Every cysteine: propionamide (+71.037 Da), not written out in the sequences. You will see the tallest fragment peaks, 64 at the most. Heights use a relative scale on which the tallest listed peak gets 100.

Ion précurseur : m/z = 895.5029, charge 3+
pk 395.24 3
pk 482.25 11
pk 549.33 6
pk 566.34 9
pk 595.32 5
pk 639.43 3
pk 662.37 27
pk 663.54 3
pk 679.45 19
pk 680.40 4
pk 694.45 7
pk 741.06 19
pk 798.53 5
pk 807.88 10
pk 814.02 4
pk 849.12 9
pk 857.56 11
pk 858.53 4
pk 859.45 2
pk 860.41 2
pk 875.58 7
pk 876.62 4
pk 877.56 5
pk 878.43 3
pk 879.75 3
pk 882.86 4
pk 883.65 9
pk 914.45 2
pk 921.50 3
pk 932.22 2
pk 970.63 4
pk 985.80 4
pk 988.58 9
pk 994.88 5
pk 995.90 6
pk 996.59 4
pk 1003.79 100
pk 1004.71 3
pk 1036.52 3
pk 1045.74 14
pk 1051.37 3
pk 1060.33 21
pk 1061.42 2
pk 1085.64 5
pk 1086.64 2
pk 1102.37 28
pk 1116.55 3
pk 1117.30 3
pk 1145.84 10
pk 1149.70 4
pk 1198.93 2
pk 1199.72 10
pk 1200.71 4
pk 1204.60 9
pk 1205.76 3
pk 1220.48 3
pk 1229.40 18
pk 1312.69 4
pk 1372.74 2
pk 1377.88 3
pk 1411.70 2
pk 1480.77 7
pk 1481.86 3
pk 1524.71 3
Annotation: {"395.24": "y3", "482.25": "y4", "549.33": "b6-NH3", "566.34": "b6", "595.32": "y5", "662.37": "b7-NH3", "663.54": "b7-NH3 isotope", "679.45": "b7", "680.40": "b7 isotope", "694.45": "y6", "741.06": "y13++", "798.53": "y14++", "849.12": "y15++ or b17-H2O++", "857.56": "y7 or b9-H2O", "875.58": "b9", "876.62": "b9 isotope", "988.58": "b10", "1003.79": "y18++", "1045.74": "b20++", "1060.33": "y19++", "1085.64": "y9", "1086.64": "y9 isotope", "1102.37": "b21++", "1116.55": "y20++", "1145.84": "b22++", "1199.72": "y10", "1200.71": "y10 isotope", "1204.60": "b12", "1205.76": "b12 isotope", "1229.40": "y23++", "1312.69": "y11", "1372.74": "b14", "1480.77": "y13", "1481.86": "y13 isotope"}
Sequence: LNPGALLPVLTDPALNDLYVISTFK [99%]
Formula: C126H202N28O36 | Theoretical neutral mass: 2683.4837 Da | Precursor mass error: +1.2 ppm | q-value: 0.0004 | Organism: Homo sapiens | Measured neutral mass: 2683.487 Da | Order not fixed by the main ion series: L1-N2, P3-A5, P8-V9, P13-A14, D17-Y19, T23-K25

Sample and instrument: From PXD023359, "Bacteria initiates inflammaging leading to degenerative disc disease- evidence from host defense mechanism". The sample originates from Homo sapiens. Experimental condition: clinical group: degenerated disc. Proteins were subjected to digestion with trypsin. The instrument was LTQ Orbitrap Velos, and the fragmentation method was CID. Fragment m/z values are accurate only to about 0.5.